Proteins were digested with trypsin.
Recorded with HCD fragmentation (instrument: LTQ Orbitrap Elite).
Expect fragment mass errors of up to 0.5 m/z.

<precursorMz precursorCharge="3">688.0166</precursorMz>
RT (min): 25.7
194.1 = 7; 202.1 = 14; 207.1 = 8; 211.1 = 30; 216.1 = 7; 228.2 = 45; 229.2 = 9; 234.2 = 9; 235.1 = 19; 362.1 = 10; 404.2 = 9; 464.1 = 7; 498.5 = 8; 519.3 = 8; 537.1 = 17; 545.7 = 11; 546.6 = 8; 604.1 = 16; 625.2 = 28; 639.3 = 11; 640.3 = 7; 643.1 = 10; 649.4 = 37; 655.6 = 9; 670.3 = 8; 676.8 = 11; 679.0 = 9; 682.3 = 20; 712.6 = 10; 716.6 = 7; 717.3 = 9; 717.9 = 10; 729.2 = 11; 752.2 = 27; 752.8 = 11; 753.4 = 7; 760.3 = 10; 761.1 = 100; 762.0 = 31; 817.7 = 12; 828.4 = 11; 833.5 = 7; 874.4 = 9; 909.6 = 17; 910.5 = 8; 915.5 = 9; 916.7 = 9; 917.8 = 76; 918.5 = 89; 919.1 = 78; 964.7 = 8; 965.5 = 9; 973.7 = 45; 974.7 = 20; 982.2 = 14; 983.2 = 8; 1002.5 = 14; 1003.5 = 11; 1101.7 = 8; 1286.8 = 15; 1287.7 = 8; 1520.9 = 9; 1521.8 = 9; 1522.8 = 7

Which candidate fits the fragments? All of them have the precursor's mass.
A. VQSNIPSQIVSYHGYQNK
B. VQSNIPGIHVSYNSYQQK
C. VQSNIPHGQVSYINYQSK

C, VQSNIPHGQVSYINYQSK.

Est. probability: 99%
Ions assigned: y2 +SK at 234.2 | y3 +Q at 362.1 | y7 at 915.5 | y8 +S at 1002.5 | y9 +V at 1101.7 | y11 +GQ at 1286.8 | y13 +PH at 1520.9 | y13²⁺ at 761.1 | y14²⁺ +I at 817.7 | y15²⁺ +N at 874.4 | y16²⁺ +S at 917.8 | y17²⁺ +Q at 982.2 | b2 +VQ at 228.2 | b8 at 833.5 | y2-H2O at 216.1 | b2-NH3 at 211.1 | y5 or b6 at 639.3 | y12²⁺ or b13²⁺ at 712.6 | precursor-H2O³⁺ at 682.3 | y8 M+1 at 1003.5 | y11 M+1 at 1287.7 | y13 M+1 at 1521.8